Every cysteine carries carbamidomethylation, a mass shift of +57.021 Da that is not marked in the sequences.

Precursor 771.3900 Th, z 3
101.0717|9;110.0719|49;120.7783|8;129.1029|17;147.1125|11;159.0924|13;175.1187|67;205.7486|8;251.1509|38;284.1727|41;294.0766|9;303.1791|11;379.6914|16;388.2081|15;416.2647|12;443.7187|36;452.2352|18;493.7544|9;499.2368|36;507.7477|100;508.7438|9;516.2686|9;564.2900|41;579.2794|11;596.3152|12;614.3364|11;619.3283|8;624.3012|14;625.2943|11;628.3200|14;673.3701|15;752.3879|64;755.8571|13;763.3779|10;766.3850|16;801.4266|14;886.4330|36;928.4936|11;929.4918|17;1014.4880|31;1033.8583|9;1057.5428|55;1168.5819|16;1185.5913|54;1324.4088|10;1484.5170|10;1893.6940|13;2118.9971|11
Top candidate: LHHQNQQQIQQQQQQ(deam)LQR - tentative; else LHHQNQQQIQQQQQ(deam)QLQR - tentative
Localization is not certain.
Protein match: Mediator of RNA polymerase II transcription subunit 15 (MED15, Q96RN5)
Location: 223-240
Organism: Homo sapiens
Precursor neutral mass: 2311.148 Da
Fragment annotation (first sequence):
ion	m/z
Imm-Q	101.07
Imm-H	110.07
y1	175.12
b2	251.15
y2	303.18
b6²⁺	379.69
b3	388.21
y3	416.26
b7²⁺	443.72
b4-NH3	499.24
b8²⁺	507.75
b4	516.27
b9²⁺	564.29
b10²⁺	628.32
y5	673.37
y6	801.43
b7	886.43
y7	929.49
b8	1014.49
y8	1057.54
y9-NH3	1168.58
y9	1185.59

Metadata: Material from Homo sapiens was analysed. Experimental condition: material: cells; extract: HLA class I bound peptides (immunoprecipitation); fraction: SCX fraction 3. The experiment used HCD for fragmentation.